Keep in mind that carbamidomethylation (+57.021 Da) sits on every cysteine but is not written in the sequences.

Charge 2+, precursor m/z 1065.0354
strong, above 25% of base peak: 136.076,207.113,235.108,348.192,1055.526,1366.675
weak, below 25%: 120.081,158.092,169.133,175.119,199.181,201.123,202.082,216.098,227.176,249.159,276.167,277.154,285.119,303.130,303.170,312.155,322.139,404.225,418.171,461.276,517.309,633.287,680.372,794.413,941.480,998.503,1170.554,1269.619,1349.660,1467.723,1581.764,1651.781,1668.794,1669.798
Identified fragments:
y1	175.12
y2	276.17
y3	404.23
y4	517.31
y5	680.37
y6	794.41
y7	941.48
y8	998.50
y9	1055.53
y10	1170.55
y11	1269.62
y12	1366.68
y13	1467.72
y14	1581.76
y15	1668.79
b2	235.11
b3	348.19
b4	461.28
y1-NH3	158.09
y15-NH3	1651.78
a2	207.11
internal LI-CO	199.18
internal IS	201.12
internal SN	202.08
internal NT	216.10
internal LI	227.18
internal YL-CO	249.16
internal YL	277.15
internal SNT-H2O	285.12
internal SNT	303.13
internal PVD	312.16
immonium F	120.08
immonium Y	136.08
y15 M+1	1669.80
Candidate: AYLISNTPVDGGFNYIQTR
ID confidence: 0.99
Monoisotopic mass: 2128.0589 Da
Explained intensity: 95%
Cleavages seen: 17 of 18
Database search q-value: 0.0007
Species: Rattus norvegicus
Neutral mass: 2128.056 Da
Residues the ladder does not order: A1-Y2

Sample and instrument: Species of origin: Rattus norvegicus. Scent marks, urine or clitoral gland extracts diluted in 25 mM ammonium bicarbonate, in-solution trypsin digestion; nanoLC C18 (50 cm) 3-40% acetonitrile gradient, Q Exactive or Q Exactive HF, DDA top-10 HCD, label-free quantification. Sample details: method: nanoLC-MS/MS, data-dependent acquisition, label-free. The proteins were cleaved with trypsin.